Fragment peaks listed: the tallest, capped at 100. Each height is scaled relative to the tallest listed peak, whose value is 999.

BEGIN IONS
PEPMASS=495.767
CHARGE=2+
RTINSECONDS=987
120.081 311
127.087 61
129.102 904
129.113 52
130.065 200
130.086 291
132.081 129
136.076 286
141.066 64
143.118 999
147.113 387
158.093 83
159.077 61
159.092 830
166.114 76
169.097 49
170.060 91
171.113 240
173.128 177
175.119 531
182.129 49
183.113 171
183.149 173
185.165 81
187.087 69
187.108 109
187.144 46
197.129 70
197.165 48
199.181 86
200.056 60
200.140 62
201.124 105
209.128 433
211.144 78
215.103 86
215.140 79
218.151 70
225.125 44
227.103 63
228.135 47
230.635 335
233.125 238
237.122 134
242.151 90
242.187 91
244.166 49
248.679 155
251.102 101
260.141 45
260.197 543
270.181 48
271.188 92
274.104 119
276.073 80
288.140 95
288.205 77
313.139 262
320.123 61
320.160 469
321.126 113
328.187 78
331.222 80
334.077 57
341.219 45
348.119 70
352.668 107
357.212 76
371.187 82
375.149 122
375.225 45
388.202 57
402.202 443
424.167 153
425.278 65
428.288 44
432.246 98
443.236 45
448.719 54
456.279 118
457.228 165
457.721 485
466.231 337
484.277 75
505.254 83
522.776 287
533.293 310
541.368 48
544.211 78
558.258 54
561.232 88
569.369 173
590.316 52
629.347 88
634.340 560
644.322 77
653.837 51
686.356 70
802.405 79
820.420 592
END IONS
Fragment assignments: 147.113 is y1+, 260.197 is y2+, 375.225 is y3+, 432.246 is y4+, 533.293 is y5+, 634.340 is y6+, 820.420 is y7+, 171.113 is b2+, 129.102 is y1-H2O+, 130.086 is y1-NH3+, 242.187 is y2-H2O+, 357.212 is y3-H2O+, 802.405 is y7-H2O+, 402.202 is y7-NH3++, 143.118 is a2+, 274.104 is internal TGD, 375.149 is internal TTGD, 159.092 is W immonium
Ranked matches:
1) AVWTTGDIK: 99%
Modifications: none; Chemical formula: C45H71N11O14; From protein: Katanin p80 WD40 repeat-containing subunit B1 (Katnb1, Q8BG40); Species: Mus musculus; Measured neutral mass: 989.519 Da

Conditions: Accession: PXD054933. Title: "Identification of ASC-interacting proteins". The sample was sourced from Mus musculus. BMDMs primed with LPS (500 ng/mL, 4 h) then ATP (5 mM, 20 min); lysates immunoprecipitated with anti-ASC antibody; LC-MS/MS on Q Exactive HF. The sample: material: bone marrow-derived macrophages; genotype: wild type; treatment: LPS plus ATP; dose: LPS 500 ng/mL, ATP 5 mM; extract: anti-ASC immunoprecipitation. The proteins underwent trypsin digestion. Instrument used: Q Exactive HF. Fragmentation used: HCD.